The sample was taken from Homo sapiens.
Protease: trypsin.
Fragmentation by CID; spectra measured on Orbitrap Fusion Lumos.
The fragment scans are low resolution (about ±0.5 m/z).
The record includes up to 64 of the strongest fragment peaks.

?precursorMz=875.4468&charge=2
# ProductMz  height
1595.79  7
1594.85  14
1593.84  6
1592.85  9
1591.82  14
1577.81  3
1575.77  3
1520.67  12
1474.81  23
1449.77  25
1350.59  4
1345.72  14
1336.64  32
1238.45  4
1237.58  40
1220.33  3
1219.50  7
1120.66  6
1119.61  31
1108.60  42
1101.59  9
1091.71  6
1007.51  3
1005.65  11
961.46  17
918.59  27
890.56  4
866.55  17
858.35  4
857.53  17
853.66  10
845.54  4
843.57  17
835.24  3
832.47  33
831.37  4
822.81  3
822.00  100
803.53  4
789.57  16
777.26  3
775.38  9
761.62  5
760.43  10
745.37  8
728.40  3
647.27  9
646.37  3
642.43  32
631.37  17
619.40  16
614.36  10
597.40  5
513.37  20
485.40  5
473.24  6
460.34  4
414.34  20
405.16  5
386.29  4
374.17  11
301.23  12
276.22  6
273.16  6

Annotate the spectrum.
ion	m/z
y2	276.22
y3	405.16
y5	631.37
y6	745.37
y7	832.47
y8	961.46
y9	1108.60
y10	1237.58
y10²⁺	619.40
y11	1336.64
y12	1449.77
b1	301.23
b2	414.34
b3	513.37
b4	642.43
b5	789.57
b6	918.59
b7	1005.65
b8	1119.61
b10	1345.72
b11	1474.81
b12	1575.77
y6-NH3	728.40
y10-H2O	1219.50
b8-H2O	1101.59
a1	273.16
a2	386.29
a3	485.40
a6	890.56
a8	1091.71
y5-NH3 or a4	614.36
prec-H2O²⁺	866.55
b8+i	1120.66
y10-H2O+i	1220.33
y10+i	1238.45

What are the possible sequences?
(tmt)-ALVEFESNPEETR, 99%